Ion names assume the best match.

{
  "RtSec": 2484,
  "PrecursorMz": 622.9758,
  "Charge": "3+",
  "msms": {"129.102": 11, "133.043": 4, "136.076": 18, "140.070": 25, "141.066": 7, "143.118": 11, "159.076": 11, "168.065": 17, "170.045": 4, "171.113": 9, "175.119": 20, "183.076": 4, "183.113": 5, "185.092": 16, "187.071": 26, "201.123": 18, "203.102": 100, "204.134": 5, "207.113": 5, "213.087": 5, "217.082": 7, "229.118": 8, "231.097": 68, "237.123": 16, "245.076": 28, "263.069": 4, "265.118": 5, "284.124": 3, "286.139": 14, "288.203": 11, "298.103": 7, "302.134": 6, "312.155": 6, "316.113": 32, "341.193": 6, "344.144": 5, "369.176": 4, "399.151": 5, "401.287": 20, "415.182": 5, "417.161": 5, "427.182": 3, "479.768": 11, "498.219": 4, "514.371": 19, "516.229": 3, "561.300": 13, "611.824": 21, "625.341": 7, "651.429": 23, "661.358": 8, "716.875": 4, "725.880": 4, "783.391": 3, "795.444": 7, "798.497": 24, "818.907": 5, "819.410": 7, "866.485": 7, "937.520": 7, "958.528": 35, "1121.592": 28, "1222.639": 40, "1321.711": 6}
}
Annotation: immonium C(cam) at 133.043, immonium Y at 136.076, AD-CO internal at 159.076, y1 at 175.119, VT-H2O internal at 183.113, AD internal at 187.071, VT internal at 201.123, a2 at 203.102, b2-H2O at 213.087, DE-CO internal at 217.082, EV internal at 229.118, b2 at 231.097, TY-CO internal at 237.123, DE internal at 245.076, TY internal at 265.118, b3-H2O at 284.124, y2 at 288.203, EAD-H2O internal at 298.103, b3 at 302.134, EAD internal at 316.113, DEV internal at 344.144, b4-H2O at 399.151, y3 at 401.287, ADEV internal at 415.182, b4 at 417.161, y7++ at 479.768, y4 at 514.371, y8++ at 561.300, y9++ at 611.824, y5 at 651.429, y10++ at 661.358, y11-H2O++ at 716.875, y11++ at 725.880, y12++ at 783.391, y6 at 798.497, y13++ at 818.907, y13++ 13C at 819.410, y7 at 958.528, y8 at 1121.592, y9 at 1222.639, y10 at 1321.711
Matches:
#1 TEADEVTYC[Carbamidomethyl]FHIILR (high, 99%)
PTMs: carbamidomethylation on C9
Elemental formula: C83H127N21O26S
Calculated mass: 1865.8982 Da
Source protein: Metal-dependent carboxypeptidase (ypwA, C7G902)
Precursor neutral mass: 1865.906 Da
Probably co-isolated: VADLGVDM[Oxidation]LAAGIGNIHGK, charge 3, m/z 623.00; its peaks: b2 at 171.113, y2 at 204.134, b3 at 286.139, y3 at 341.193, y6 at 625.341, y8 at 795.444, y9 at 866.485, y10 at 937.520

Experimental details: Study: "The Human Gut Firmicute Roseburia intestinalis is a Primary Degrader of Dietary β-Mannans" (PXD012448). The sample was sourced from Roseburia intestinalis L1-82. Sample details: strain: L1-82; genome: PRJNA30005; medium: YCFA with 0.5% glucose; time: mid-exponential phase. The digestion used trypsin. Acquisition: HCD on Q Exactive.